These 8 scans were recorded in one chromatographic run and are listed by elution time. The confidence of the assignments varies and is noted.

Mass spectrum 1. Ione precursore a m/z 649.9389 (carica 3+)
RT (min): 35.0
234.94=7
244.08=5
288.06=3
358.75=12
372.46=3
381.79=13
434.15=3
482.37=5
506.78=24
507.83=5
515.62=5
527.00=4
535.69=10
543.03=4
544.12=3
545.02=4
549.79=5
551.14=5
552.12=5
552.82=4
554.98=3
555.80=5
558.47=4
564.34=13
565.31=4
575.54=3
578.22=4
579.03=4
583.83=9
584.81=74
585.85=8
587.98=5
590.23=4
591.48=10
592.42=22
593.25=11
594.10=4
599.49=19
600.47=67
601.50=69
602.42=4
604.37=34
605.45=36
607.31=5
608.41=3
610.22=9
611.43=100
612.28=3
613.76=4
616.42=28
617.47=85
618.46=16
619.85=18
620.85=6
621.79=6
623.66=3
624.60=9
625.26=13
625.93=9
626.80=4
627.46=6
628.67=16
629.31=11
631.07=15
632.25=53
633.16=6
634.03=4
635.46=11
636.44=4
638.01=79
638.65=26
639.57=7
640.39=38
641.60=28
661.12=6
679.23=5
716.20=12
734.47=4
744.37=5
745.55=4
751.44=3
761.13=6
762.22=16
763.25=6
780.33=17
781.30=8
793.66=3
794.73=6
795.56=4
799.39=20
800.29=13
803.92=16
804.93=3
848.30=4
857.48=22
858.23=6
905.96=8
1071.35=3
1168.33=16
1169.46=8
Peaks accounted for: y2 +PK 244.08 | y6 716.20 | y6++ 358.75 | y9 +SST[Phospho] 1071.35 | y10 +P 1168.33 | y10++ 584.81 | y11++ +T 635.46 | y16++ 857.48 | y17++ +P 905.96 | y17+++ 604.37 | b6 592.42 | b8 +ST 780.33 | b17+++ 601.50 | y7-H3PO4 799.39 | b8-H2O 762.22 | b13-H3PO4++ 616.42 | b16-H3PO4++ 803.92 | a6 564.34 | precursor-H3PO4+++ 617.47 | b6 M+1 593.25 | b8 M+1 781.30 | y7-H3PO4 M+1 800.29 | y10 M+1 1169.46
Peptide call: HPASAQSTPSST[Phospho]PHAS[Phospho]PK - weak; alternatively HPASAQSTPS[Phospho]STPHAS[Phospho]PK - very weak; alternatively HPASAQSTPSS[Phospho]TPHAS[Phospho]PK - very weak
Same sequence; the site is what is uncertain.
Neutral mass: 1946.795 Da

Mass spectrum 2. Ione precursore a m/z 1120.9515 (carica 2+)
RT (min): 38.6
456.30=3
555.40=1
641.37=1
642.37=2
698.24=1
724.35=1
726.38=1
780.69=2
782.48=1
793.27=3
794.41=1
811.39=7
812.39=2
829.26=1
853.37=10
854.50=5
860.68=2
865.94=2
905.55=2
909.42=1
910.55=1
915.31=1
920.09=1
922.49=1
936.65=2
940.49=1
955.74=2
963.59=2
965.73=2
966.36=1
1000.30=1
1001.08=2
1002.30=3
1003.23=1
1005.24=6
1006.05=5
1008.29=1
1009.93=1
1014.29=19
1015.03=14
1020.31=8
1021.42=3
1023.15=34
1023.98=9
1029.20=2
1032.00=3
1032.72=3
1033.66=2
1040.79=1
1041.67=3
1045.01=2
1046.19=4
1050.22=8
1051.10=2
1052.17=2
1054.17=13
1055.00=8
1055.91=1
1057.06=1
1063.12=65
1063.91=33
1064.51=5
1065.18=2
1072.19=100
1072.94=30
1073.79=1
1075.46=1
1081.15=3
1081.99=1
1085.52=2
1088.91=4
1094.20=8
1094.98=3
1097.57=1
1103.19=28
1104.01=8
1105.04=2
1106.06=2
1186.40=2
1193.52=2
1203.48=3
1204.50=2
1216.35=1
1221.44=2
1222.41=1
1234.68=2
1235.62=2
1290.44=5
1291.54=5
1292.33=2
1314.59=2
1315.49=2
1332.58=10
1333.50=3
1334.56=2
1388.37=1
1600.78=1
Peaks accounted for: y4 456.30 | y8 853.37 | y9 +S[Phospho] 1020.31 | y12 +PSQ 1332.58 | y17++ 963.59 | y19++ +SL 1063.12 | b11 1221.44 | y9-H2O 1002.30 | y10-H3PO4 1050.22 | y19-H3PO4++ 1014.29 | b8-H3PO4 811.39 | b11-H2O 1203.48 | b12-H3PO4 1290.44 | precursor-H3PO4++ 1072.19 | b8-H3PO4 M+1 812.39 | y8 M+1 854.50 | y9-H2O M+1 1003.23 | y9 M+1 1021.42 | y10-H3PO4 M+1 1051.10 | b11 M+1 1222.41 | y12 M+1 1333.50
Peptide call: DSLSTHTS[Phospho]PSQS[Phospho]PNSVHGSR - moderate; alternatively DSLS[Phospho]THTSPSQS[Phospho]PNSVHGSR - very weak; alternatively DSLST[Phospho]HTSPSQS[Phospho]PNSVHGSR - very weak; alternatively DSLSTHT[Phospho]SPSQS[Phospho]PNSVHGSR - very weak
Same sequence; the site is what is uncertain.
Source protein: Rabenosyn-5 (Rbsn, Q80Y56)
Neutral mass: 2239.888 Da

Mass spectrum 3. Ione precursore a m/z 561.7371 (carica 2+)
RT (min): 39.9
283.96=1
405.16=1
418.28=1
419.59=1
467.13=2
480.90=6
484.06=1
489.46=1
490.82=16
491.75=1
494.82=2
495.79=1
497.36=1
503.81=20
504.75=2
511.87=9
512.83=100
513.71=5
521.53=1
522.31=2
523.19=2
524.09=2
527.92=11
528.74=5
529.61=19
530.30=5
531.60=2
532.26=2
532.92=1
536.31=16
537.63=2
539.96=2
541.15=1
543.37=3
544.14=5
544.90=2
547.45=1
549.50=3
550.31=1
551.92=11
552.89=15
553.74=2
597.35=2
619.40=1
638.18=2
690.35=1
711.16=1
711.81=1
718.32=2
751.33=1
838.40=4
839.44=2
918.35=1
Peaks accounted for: precursor-H3PO4++ 512.83 | precursor-H2O++ 552.89
Peptide call: [Acetyl]-M[Oxidation]NTSFT[Phospho]RK - moderate; alternatively [Acetyl]-M[Oxidation]NTS[Phospho]FTRK - very weak
Same sequence; the site is what is uncertain.
Source protein: 2',3'-cyclic-nucleotide 3'-phosphodiesterase (Cnp, P16330)
Neutral mass: 1121.460 Da

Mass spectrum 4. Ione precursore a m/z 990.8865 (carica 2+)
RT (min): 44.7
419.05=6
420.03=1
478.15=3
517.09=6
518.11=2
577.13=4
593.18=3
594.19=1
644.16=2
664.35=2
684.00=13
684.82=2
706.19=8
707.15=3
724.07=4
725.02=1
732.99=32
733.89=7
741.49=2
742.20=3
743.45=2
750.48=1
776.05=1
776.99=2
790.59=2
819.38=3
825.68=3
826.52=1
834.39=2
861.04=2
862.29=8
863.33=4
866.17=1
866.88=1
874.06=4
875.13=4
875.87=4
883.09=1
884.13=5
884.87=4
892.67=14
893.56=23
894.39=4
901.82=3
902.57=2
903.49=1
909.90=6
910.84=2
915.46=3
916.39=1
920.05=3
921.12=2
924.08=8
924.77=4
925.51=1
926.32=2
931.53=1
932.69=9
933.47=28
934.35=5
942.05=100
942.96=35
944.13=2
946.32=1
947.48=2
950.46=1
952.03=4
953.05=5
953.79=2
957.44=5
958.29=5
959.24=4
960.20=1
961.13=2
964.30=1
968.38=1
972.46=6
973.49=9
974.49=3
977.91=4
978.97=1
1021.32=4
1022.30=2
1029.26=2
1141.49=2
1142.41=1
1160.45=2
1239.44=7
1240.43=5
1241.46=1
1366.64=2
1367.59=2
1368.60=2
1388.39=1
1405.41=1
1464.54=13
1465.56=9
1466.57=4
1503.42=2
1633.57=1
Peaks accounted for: y4 478.15 | y5 +D 593.18 | y8 +PTA 862.29 | y9 +S[Phospho] 1029.26 | y11 +PL 1239.44 | y12 +K 1367.59 | y13 +P 1464.54 | y13++ 732.99 | b4 517.09 | b6 +PK 742.20 | b13 1503.42 | y11-H3PO4 1141.49 | y13-H3PO4 1366.64 | b4-H3PO4 419.05 | b6-H3PO4 644.16 | b6-H2O 724.07 | b9-H3PO4 1021.32 | b13-H3PO4 1405.41 | y13-H3PO4++ or y12++ 684.00 | precursor-H3PO4++ 942.05 | b4-H3PO4 M+1 420.03 | b4 M+1 518.11 | y5 M+1 594.19 | b6-H2O M+1 725.02 | y8 M+1 863.33 | b9-H3PO4 M+1 1022.30 | y11 M+1 1240.43 | y12 M+1 1368.60 | y13 M+1 1465.56
Peptide call: SM[Oxidation]S[Phospho]DPKPLS[Phospho]PTADESSR - weak; alternatively S[Phospho]M[Oxidation]SDPKPLS[Phospho]PTADESSR - very weak; alternatively SM[Oxidation]S[Phospho]DPKPLSPT[Phospho]ADESSR - very weak
Same sequence; the site is what is uncertain.
Source protein: Protein piccolo (Pclo, Q9QYX7)
Neutral mass: 1979.758 Da

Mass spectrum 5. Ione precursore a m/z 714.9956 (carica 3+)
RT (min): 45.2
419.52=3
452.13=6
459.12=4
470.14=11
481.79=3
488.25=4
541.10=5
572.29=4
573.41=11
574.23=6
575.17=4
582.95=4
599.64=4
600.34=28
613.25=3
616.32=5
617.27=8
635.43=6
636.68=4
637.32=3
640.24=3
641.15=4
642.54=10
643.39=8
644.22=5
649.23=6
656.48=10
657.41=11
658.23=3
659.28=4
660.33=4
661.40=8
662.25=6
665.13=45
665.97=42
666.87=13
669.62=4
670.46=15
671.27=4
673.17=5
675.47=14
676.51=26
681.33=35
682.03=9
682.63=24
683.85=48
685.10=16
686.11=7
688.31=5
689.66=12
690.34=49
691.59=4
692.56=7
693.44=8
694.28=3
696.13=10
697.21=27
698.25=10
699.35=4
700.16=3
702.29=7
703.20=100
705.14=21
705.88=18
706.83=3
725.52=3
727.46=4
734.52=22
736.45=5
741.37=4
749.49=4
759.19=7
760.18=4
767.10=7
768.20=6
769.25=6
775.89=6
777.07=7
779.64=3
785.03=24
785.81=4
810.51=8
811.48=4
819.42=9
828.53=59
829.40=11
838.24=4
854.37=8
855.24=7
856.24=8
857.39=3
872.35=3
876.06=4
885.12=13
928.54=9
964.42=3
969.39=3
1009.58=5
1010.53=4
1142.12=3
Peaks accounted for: y12++ 683.85 | y13++ +T 734.52 | y14++ +T 785.03 | y15++ +S 828.53 | y16++ +L 885.12 | y17++ +S 928.54 | b5 488.25 | b7 +ST 676.51 | y15-H2O++ 819.42 | b5-H2O 470.14 | precursor-H3PO4+++ 682.63
Peptide call: DTASLSTTPSES[Phospho]PRAQATSR - weak; alternatively DTASLSTTPS[Phospho]ESPRAQATSR - very weak; alternatively DTASLSTTPSESPRAQATS[Phospho]R - very weak; alternatively DTASLSTTPSESPRAQAT[Phospho]SR - very weak
Same sequence; the site is what is uncertain.
Source protein: Gephyrin (Gphn, Q8BUV3)
Neutral mass: 2141.965 Da

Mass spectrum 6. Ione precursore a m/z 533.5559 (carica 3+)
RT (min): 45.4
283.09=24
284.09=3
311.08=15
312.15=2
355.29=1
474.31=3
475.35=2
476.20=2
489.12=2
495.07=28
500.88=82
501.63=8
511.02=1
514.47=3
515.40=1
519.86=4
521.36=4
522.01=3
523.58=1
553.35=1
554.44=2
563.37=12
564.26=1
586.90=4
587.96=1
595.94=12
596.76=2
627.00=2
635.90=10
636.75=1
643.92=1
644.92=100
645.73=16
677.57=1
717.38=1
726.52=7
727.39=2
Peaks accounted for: y10++ 519.86 | y12++ +YS 644.92 | y13++ +Y 726.52 | b2 +FY 311.08 | b3 +Y 474.31 | y11-H3PO4++ 514.47 | y12-H3PO4++ 595.94 | y12-H2O++ 635.90 | a2 283.09 | y11++ or b10-H2O++ 563.37 | precursor-H3PO4+++ 500.88
Peptide call: FYYSSGSSS[Phospho]PTHAK - weak; alternatively FYYSSGS[Phospho]SSPTHAK - very weak; alternatively FYYSS[Phospho]GSSSPTHAK - very weak; alternatively FYYSSGSS[Phospho]SPTHAK - very weak
Same sequence; the site is what is uncertain.
Source protein: Claudin-11 (Cldn11, Q60771)
Neutral mass: 1597.646 Da

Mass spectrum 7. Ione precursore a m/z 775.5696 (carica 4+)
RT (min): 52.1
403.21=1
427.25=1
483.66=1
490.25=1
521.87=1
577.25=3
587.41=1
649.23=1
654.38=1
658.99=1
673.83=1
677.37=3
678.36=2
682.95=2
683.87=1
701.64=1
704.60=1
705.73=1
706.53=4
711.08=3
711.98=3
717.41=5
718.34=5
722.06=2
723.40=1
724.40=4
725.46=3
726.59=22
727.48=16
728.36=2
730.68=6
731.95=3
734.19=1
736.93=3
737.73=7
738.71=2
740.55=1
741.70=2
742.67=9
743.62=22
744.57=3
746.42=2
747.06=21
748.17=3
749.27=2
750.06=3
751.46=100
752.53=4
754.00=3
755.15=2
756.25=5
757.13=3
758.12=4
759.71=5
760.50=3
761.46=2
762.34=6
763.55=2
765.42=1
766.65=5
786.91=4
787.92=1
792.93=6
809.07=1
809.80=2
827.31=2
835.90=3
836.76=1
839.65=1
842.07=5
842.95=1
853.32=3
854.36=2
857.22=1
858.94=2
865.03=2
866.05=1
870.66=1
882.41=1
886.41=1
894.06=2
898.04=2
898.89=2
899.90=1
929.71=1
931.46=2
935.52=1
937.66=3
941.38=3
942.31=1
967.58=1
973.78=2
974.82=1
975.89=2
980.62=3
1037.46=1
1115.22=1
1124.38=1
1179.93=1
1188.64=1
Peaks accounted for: y5 577.25 | y6 +M[Oxidation] 724.40 | y7 +E 853.32 | y14++ 742.67 | y19++ 980.62 | precursor-H3PO4++++ 751.46 | y7 M+1 854.36
Peptide call: T[Phospho]PEGRAS[Phospho]PALGSGHHDGSGDSLEM[Oxidation]SSLDR - moderate; alternatively TPEGRASPALGSGHHDGS[Phospho]GDS[Phospho]LEM[Oxidation]SSLDR - very weak; alternatively T[Phospho]PEGRASPALGSGHHDGS[Phospho]GDSLEM[Oxidation]SSLDR - very weak
Same sequence; the site is what is uncertain.
Neutral mass: 3098.249 Da

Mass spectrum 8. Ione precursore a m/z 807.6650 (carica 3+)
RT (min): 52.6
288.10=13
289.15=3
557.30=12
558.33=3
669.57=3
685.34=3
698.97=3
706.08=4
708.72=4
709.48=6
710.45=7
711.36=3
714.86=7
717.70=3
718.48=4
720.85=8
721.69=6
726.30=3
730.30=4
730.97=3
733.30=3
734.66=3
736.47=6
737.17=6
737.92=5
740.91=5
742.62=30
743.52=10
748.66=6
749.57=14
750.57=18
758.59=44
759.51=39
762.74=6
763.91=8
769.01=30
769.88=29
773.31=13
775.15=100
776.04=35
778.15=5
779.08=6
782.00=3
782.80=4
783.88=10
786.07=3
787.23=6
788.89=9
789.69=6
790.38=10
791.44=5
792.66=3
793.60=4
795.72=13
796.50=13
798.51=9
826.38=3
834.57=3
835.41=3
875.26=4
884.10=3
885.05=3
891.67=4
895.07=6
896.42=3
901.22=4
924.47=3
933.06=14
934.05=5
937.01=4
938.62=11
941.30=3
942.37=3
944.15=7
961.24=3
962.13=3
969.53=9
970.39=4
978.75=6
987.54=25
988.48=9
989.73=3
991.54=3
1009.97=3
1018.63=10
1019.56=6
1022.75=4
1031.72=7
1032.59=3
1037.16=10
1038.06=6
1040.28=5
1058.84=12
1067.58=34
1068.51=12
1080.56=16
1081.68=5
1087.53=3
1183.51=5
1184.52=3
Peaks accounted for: y2 +LR 288.10 | y5 +GPD 557.30 | y8 +S[Phospho]GD 896.42 | y18++ 1037.16 | y19++ +S 1080.56 | y20+++ +N 758.59 | b16++ 933.06 | b19++ +GPD 1067.58 | y17-H3PO4++ 938.62 | b9-H2O 969.53 | b15-H3PO4++ 826.38 | b16-H3PO4++ 884.10 | b19-H3PO4++ 1018.63 | y17++ or b9 987.54 | b19-NH3++ or b19-H2O++ 1058.84 | precursor-H3PO4+++ 775.15 | y5 M+1 558.33
Peptide call: FNSVSSYSDS[Phospho]RKSS[Phospho]GDGPDLR - weak; alternatively FNSVSSYSDSRKS[Phospho]S[Phospho]GDGPDLR - very weak; alternatively FNSVSSYSDS[Phospho]RKS[Phospho]SGDGPDLR - very weak
Same sequence; the site is what is uncertain.
Source protein: Nitric oxide synthase 1 (Nos1, Q9Z0J4)
Neutral mass: 2419.973 Da

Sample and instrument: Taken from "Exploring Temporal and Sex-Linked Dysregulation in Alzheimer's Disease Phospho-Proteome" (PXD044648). Sample origin: Mus musculus. Experimental condition: material: hippocampus; time: 9 months of age; extract: TiO2-enriched phosphopeptides. The protease here was trypsin. Which instrument and fragmentation? LTQ Orbitrap Elite and CID. The fragment scans are low resolution (about ±0.5 m/z).